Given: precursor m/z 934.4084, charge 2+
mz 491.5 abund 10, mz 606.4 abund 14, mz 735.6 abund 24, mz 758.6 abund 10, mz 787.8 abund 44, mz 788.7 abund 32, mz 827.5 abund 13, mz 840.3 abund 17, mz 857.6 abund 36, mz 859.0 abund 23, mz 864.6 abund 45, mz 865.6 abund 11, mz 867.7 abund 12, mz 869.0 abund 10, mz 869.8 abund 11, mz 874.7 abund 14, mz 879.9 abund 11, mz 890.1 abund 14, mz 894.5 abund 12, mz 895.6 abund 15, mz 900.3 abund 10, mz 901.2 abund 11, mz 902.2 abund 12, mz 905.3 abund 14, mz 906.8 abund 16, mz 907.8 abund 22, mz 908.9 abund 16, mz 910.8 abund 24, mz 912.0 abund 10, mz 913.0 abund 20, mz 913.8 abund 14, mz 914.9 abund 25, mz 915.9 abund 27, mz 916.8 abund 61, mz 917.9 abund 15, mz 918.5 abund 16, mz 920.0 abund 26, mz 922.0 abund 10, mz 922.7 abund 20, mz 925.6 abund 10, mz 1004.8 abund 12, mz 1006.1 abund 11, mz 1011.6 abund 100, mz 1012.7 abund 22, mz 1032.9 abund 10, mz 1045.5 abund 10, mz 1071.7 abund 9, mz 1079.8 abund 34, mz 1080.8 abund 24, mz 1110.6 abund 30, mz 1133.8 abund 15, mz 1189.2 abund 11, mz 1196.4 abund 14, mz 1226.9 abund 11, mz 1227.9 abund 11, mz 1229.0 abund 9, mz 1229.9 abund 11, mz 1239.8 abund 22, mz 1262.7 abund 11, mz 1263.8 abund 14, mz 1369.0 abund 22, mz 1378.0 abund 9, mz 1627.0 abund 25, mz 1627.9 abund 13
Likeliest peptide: LQEEEEVFEEDSQEK
Assignment confidence: confident
Mods: none
Theoretical neutral mass: 1866.8007 Da
Mass error: +0.8 ppm
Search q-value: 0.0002
Species: Selaginella moellendorffii
Order taken from the database: L1-Q2, S12-K15
Labelled peaks: y8 at 1011.6; y7 at 864.6; b7 at 857.6; y9 at 1110.6; y13 at 1627.0; y6 at 735.6; y10 at 1239.8; y8 M+1 at 1012.7; y11 at 1369.0; b9 at 1133.8; y5 at 606.4; y13 M+1 at 1627.9; b8 at 1004.8; b10 at 1262.7; y7 M+1 at 865.6; parent-H2O(2+) at 925.6; y4 at 491.5; b6 at 758.6; b11 at 1378.0

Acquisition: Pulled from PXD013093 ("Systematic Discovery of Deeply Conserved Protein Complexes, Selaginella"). The sample is from Selaginella moellendorffii. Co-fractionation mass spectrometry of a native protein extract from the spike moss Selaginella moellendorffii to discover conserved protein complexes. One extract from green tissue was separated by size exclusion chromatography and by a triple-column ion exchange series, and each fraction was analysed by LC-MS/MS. Sample details: run type: fraction series; material: green tissue; extract: native protein extract, size exclusion chromatography; fraction: SEC fraction 23. Cleavage enzyme: trypsin. Acquisition instrument: Orbitrap Fusion Lumos. Fragment tolerance: 0.5 m/z.